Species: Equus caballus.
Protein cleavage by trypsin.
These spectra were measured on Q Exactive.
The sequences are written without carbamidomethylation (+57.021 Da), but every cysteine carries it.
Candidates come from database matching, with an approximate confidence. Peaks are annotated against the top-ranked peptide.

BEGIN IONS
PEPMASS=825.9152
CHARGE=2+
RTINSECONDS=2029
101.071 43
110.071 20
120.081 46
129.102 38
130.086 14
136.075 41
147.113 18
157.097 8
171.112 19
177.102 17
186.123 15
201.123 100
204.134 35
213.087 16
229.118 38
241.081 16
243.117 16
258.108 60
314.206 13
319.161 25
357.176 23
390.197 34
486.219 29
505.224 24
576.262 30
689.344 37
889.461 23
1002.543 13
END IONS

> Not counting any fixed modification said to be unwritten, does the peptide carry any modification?
No, none to report.

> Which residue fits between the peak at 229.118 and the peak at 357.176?
With a residue mass of 128.059, glutamine (Q) matches the gap of 128.058.

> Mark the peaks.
{"y1 +K": 147.113, "y2 +G": 204.134, "y3 +D": 319.161, "y4 +A": 390.197, "y5 +D": 505.224, "y6 +A": 576.262, "y7 +L": 689.344, "y9 +SI": 889.461, "y10 +L": 1002.543, "b2 +DI": 229.118, "b3 +Q": 357.176, "b4 +E": 486.219, "y1-18": 129.102, "y1-17": 130.086, "y2-18": 186.123, "a2": 201.123, "internal-QE": 258.108, "internal-LSI": 314.206, "imm Q": 101.071, "imm Y": 136.075}

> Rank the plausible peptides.
DIQEYLSILADADGK, 0.99

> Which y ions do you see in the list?
y1, y2, y3, y4, y5, y6, y7, y9 and y10.

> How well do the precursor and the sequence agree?
That is an error of +0.6 ppm, since the calculated m/z is 825.9147.

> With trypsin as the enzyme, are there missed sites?
The peptide contains none.

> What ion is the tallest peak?
The peak at m/z 201.123 is a2: the first 2 residues (DI), charge 1+, minus CO.